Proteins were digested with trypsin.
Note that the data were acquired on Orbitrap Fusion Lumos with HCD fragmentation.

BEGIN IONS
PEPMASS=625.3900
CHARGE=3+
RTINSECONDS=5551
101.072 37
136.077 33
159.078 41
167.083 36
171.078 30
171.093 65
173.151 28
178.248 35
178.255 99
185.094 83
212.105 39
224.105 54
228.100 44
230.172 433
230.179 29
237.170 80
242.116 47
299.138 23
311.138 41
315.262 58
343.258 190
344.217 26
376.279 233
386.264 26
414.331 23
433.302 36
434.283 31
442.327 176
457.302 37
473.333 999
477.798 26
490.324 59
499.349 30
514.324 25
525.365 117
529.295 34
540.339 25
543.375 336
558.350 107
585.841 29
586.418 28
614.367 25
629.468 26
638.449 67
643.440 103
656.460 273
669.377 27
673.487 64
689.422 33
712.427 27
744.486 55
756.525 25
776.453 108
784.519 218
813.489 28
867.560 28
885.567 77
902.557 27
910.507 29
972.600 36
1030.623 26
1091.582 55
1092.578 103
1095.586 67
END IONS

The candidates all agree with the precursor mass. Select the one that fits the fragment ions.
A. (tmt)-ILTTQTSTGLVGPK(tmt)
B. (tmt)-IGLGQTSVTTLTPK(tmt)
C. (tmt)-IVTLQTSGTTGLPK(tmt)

C, namely (tmt)-IVTLQTSGTTGLPK(tmt).

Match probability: 99%
Fragment ions: [(376.279, "y1"), (473.333, "y2"), (237.170, "y2++"), (586.418, "y3"), (643.440, "y4"), (744.486, "y5"), (902.557, "y7"), (343.258, "b1"), (442.327, "b2"), (543.375, "b3"), (656.460, "b4"), (784.519, "b5"), (885.567, "b6"), (972.600, "b7"), (525.365, "b3-H2O"), (638.449, "b4-H2O"), (867.560, "b6-H2O"), (315.262, "a1"), (414.331, "a2"), (756.525, "a5"), (159.078, "int GT"), (101.072, "imm. Q"), (230.172, "whole tag")]